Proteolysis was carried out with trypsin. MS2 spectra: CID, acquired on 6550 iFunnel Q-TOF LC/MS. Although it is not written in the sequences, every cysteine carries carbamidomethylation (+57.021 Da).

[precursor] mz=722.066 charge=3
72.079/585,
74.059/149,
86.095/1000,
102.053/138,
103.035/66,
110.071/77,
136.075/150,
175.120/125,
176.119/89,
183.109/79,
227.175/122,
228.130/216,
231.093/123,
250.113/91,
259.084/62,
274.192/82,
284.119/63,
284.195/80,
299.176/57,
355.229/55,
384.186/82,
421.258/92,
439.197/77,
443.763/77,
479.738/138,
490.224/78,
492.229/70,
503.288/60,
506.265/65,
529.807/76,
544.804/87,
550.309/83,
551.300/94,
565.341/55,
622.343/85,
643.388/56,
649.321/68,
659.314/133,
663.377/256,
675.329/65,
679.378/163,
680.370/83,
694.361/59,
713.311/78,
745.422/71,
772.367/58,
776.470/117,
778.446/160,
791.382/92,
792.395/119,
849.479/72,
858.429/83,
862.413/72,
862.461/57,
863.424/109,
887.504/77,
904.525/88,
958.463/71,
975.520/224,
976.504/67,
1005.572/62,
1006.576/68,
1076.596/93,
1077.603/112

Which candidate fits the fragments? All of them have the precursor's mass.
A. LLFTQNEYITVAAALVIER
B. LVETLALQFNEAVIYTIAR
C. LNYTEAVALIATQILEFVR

C
The number of matched b and y ions is 2 for A, 1 for B and 14 for C.

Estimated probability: 90%
Ion assignments: 72.079: imm V, 74.059: imm T, 86.095: imm L/I, 136.075: imm Y, 175.120: y1, 227.175: internal LI, 228.130: b2, 274.192: y2, 284.195: internal VAL, 421.258: y3, 443.763: y7-H2O²⁺, 503.288: y8²⁺, 529.807: y9-H2O²⁺, 550.309: y4, 643.388: y11-NH3²⁺, 663.377: y5, 776.470: y6, 791.382: b7, 887.504: y16²⁺, 904.525: y7, 975.520: b9, 1005.572: y8, 1006.576: y8 M+1, 1076.596: y9, 1077.603: y9 M+1